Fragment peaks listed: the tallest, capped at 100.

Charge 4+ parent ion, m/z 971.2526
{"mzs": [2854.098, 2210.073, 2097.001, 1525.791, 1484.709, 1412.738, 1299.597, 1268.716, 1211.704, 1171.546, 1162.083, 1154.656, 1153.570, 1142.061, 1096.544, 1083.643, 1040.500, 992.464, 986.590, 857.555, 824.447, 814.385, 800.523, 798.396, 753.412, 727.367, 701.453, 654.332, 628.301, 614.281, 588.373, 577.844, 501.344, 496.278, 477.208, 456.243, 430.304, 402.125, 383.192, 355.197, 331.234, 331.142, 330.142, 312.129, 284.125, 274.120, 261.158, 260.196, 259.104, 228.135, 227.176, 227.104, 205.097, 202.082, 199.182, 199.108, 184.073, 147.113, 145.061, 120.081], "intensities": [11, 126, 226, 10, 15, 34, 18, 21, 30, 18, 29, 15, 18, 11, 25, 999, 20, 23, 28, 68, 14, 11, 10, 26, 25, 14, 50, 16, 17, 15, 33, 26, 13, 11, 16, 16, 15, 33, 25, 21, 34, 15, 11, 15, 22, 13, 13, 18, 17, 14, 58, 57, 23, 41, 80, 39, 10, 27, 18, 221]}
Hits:
* LINDGDVAGAINTAFDHTGVDILFGSGGAPEGVLSAVALK 99%
Monoisotopic mass: 3880.9847 Da
Precursor error: -0.9 ppm
Explained intensity: 89%
Bonds covered: 23 of 39
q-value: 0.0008
Ions assigned:
120.081: imm. F
145.061: GS internal
147.113: y1
184.073: GSG-H2O internal
199.108: PE-CO internal
199.182: a2
202.082: GSG internal
205.097: FG internal
227.104: PE internal
227.176: b2
228.135: IN internal
259.104: GSGG internal
260.196: y2
261.158: LF internal
284.125: PEG internal
331.234: y3
383.192: PEGV internal
402.125: NDGD internal
430.304: y4
456.243: b4
496.278: PEGVL internal
501.344: y5
577.844: y12++
588.373: y6
628.301: b6
701.453: y7
727.367: b7
798.396: b8
800.523: y8
857.555: y9
986.590: y10
1040.500: b21-NH3++
1083.643: y11
1096.544: b22-H2O++
1153.570: b12
1154.656: y12
1162.083: b23++
1211.704: y13
1268.716: y14
2097.001: b21
2210.073: b22

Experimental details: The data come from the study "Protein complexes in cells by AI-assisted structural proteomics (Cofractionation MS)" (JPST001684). Source species: Bacillus subtilis subsp. subtilis str. 168. The enzyme used for digestion was trypsin. These spectra were measured on Q Exactive.